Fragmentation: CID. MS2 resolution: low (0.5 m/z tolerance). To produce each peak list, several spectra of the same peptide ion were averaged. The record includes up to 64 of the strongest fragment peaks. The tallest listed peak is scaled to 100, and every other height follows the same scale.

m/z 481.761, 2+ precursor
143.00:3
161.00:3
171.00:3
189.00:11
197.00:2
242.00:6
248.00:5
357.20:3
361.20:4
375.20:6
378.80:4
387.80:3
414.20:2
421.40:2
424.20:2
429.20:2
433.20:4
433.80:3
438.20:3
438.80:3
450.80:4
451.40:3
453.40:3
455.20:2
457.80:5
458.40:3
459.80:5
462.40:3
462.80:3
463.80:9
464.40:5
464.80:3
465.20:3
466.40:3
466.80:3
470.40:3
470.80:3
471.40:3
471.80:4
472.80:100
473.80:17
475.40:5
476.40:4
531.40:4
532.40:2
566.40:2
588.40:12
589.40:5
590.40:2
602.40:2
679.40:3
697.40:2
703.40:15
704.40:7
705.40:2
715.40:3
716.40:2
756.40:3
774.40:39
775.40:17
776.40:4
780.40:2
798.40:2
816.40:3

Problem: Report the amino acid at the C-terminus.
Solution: Lysine (K).

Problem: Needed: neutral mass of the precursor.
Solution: 961.507 Da [(m/z − 1.00728) × 2].

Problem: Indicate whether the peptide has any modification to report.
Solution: None to report.

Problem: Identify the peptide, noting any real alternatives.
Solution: STADGGLITK
Conf.: 0.99

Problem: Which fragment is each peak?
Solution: 161.00 [a2], 171.00 [b2-H2O], 189.00 [b2], 242.00 [b3-H2O], 248.00 [y2], 357.20 [b4-H2O], 361.20 [y3], 375.20 [b4], 414.20 [b5-H2O], 472.80 [parent-H2O(2+)], 531.40 [y5], 588.40 [y6], 589.40 [y6 iso1], 602.40 [b7], 697.40 [b8-H2O], 703.40 [y7], 704.40 [y7 iso1], 715.40 [b8], 716.40 [b8 iso1], 756.40 [y8-H2O], 774.40 [y8], 775.40 [y8 iso1], 798.40 [b9-H2O], 816.40 [b9]